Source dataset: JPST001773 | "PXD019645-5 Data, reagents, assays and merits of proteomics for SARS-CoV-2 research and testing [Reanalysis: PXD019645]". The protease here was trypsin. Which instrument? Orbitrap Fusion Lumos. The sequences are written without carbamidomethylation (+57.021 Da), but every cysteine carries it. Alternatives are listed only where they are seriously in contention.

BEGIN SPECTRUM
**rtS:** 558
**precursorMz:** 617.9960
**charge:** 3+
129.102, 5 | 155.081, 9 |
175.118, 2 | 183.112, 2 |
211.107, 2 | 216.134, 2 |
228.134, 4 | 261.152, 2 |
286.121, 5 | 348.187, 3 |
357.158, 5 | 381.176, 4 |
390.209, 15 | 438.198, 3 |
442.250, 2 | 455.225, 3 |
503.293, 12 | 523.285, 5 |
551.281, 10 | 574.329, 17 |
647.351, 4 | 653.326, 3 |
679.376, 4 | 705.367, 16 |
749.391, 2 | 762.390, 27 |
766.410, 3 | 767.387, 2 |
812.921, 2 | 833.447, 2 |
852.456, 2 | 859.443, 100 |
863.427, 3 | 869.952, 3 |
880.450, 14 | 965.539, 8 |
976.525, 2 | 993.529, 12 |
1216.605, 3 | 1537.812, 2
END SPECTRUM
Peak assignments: {"internal PG": 155.081, "y1": 175.118, "b2-NH3": 211.107, "internal SK": 216.134, "b2": 228.134, "internal PGM": 286.121, "internal PGMA": 357.158, "internal PGPE": 381.176, "y4": 390.209, "internal PGPEG": 438.198, "y5": 503.293, "b5-NH3": 523.285, "internal PGPEGL": 551.281, "y6": 574.329, "y7": 705.367, "y8": 762.390, "y17^2": 812.921, "a9": 852.456, "y9": 859.443, "b9-NH3": 863.427, "y18^2": 869.952, "b9": 880.450, "a10": 965.539, "b10": 993.529, "y16": 1537.812}
Likeliest peptide: LNSKPGPEGLPGMALGASR
Probability: 0.99
Modifications: none
Elemental formula: C79H134N24O25S
Calculated monoisotopic mass: 1850.9673 Da
Intensity explained: 87%
Order taken from the database: K4-G9, G16-S18